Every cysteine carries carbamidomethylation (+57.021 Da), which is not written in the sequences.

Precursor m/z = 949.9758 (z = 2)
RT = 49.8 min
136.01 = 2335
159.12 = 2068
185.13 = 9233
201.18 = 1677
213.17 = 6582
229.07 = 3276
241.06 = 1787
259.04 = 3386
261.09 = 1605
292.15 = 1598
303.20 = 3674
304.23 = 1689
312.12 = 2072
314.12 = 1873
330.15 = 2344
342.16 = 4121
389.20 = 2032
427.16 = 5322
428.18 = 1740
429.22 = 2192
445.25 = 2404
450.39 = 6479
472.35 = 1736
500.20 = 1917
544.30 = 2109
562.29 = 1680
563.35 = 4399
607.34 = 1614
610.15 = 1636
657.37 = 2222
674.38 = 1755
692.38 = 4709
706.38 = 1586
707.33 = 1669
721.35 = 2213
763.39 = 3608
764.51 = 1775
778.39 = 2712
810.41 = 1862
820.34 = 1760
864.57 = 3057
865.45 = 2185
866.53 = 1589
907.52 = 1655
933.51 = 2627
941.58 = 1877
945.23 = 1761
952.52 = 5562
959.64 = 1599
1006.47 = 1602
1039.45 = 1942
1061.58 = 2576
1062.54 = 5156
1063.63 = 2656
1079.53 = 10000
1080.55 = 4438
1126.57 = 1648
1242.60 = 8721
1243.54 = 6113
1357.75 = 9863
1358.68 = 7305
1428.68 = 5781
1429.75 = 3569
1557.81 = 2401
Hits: {"LVEEADYQSTAELFGVK": "very high"}
Modifications: none; Formula: C85H131N19O30; Calculated mass: 1897.9309 Da; Error: +3.2 ppm; Matched intensity: 64%; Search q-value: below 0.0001; Order not shown by the fragments: L1-V2, Q8-S9, G15-K17
Assigned peaks:
* 303.20 = y3
* 450.39 = y4
* 563.35 = y5
* 692.38 = y6
* 763.39 = y7
* 864.57 = y8
* 1079.53 = y10
* 1242.60 = y11
* 1357.75 = y12
* 1428.68 = y13
* 1557.81 = y14
* 213.17 = b2
* 342.16 = b3
* 657.37 = b6
* 820.34 = b7
* 674.38 = y6-H2O
* 933.51 = y9-H2O
* 1061.58 = y10-H2O
* 1062.54 = y10-NH3
* 185.13 = a2
* 314.12 = a3
* 136.01 = immonium Y
* 764.51 = y7 M+1
* 865.45 = y8 M+1
* 1063.63 = y10-NH3 M+1
* 1080.55 = y10 M+1
* 1243.54 = y11 M+1
* 1358.68 = y12 M+1
* 1429.75 = y13 M+1

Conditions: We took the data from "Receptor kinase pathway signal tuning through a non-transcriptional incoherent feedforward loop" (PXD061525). The sample derives from Arabidopsis thaliana. Sample conditions: treatment: CLE45 peptide; material: roots; dose: 20 nM; time: 3 h treatment; extract: anti-GFP immunoprecipitate, gel lane 15-250 kDa. The peptides result from digestion with trypsin. Spectra from Orbitrap Fusion. Expect fragment mass errors of up to 0.5 m/z.